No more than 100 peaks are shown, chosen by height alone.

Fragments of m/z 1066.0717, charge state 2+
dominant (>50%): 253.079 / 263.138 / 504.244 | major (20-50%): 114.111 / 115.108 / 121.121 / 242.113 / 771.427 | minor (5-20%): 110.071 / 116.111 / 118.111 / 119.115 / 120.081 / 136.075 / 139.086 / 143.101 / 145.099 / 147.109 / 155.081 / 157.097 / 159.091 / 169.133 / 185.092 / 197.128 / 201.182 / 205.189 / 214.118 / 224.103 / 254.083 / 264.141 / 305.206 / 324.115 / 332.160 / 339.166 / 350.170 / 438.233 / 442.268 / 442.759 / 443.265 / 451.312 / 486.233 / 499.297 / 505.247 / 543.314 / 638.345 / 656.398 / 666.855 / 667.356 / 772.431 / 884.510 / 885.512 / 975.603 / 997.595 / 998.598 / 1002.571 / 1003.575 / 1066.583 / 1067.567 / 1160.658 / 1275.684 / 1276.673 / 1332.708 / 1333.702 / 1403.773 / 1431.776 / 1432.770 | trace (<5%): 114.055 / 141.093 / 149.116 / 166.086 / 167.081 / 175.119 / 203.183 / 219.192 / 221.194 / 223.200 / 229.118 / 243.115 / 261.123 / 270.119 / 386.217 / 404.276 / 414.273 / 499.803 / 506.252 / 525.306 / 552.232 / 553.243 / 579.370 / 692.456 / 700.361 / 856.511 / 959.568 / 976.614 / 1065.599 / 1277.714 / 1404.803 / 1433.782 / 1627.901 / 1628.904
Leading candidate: [iTRAQ8plex]-HTIDLLYDGVPVPGSPF
How sure: 0.99
Modifications: an iTRAQ 8-plex tag on the N-terminus | Molecular formula: C93[13C]7H151N22[15N]O28 | Calculated mass: 2130.1304 Da | Precursor error: -0.7 ppm | Intensity explained: 67% | Bond coverage: 14 of 16 | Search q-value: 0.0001 | Protein match: Putative filamin-A isoform X3 (C7M84_021887, A0A423U897) | Residues: 801-817 | Taxon: Penaeus vannamei | Termini: one end was not made by the enzyme | Residues whose order the peaks leave open: P11-V12, P13-G14
Peaks accounted for: 166.09 -> y1 | 263.14 -> y2 | 350.17 -> y3 | 504.24 -> y5 | 700.36 -> y7 | 442.27 -> b1 | 543.31 -> b2 | 656.40 -> b3 | 771.43 -> b4 | 884.51 -> b5 | 997.60 -> b6 | 1160.66 -> b7 | 1275.68 -> b8 | 638.35 -> b8++ | 1332.71 -> b9 | 666.86 -> b9++ | 1431.78 -> b10 | 1627.90 -> b12 | 332.16 -> y3-H2O | 486.23 -> y5-H2O | 525.31 -> b2-H2O | 414.27 -> a1 | 856.51 -> a5 | 1403.77 -> a10 | 155.08 -> internal PG | 157.10 -> internal GV | 167.08 -> internal SP-H2O | 169.13 -> internal VP-CO | 185.09 -> internal SP | 197.13 -> internal VP | 224.10 -> internal PGS-H2O | 229.12 -> internal ID | 242.11 -> internal PGS | 339.17 -> internal PGSP | 438.23 -> internal PVPGS | 110.07 -> H immonium | 136.08 -> Y immonium | 114.11 -> reporter | 115.11 -> reporter | 116.11 -> reporter | 118.11 -> reporter | 119.12 -> reporter | 121.12 -> reporter | 243.12 -> internal PGS isotope | 264.14 -> y2 isotope | 505.25 -> y5 isotope | 506.25 -> y5 2nd isotope | 667.36 -> b9++ isotope | 772.43 -> b4 isotope | 885.51 -> b5 isotope | 998.60 -> b6 isotope | 1333.70 -> b9 isotope | 1432.77 -> b10 isotope | 1433.78 -> b10 2nd isotope | 1628.90 -> b12 isotope

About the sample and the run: Biological source: Penaeus vannamei. The sample: material: hepatopancreas; treatment: white spot syndrome virus infection; time: 12 h post infection. The protease here was trypsin. The instrument in this experiment was Q Exactive HF.